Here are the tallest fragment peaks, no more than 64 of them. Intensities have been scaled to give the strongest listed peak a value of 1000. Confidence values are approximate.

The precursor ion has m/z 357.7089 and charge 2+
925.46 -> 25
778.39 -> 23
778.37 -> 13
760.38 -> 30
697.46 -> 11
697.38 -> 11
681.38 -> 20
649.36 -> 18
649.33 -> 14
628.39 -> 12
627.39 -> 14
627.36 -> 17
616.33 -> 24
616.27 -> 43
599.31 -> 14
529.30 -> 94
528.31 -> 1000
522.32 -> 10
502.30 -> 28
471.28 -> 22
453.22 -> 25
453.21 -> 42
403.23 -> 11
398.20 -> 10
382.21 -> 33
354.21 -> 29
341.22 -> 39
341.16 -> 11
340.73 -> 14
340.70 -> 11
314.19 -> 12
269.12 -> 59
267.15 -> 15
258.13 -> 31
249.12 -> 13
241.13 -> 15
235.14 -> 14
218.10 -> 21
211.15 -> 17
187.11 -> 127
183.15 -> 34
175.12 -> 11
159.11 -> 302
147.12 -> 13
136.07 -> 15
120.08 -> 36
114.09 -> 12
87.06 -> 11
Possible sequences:
- SVGNPIK [0.50]
Identified fragments: y4 471.28, y5 528.31, y6 627.39, y6++ 314.19, b2 187.11, a2 159.11, internal GNP 269.12

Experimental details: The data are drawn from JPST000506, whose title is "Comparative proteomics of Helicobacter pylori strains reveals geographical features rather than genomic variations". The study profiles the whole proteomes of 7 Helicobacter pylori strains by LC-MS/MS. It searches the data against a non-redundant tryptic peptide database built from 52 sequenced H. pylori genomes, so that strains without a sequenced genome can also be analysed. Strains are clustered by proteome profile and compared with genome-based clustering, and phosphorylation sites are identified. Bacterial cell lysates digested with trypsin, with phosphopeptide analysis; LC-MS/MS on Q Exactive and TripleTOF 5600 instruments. The enzyme used for digestion was trypsin.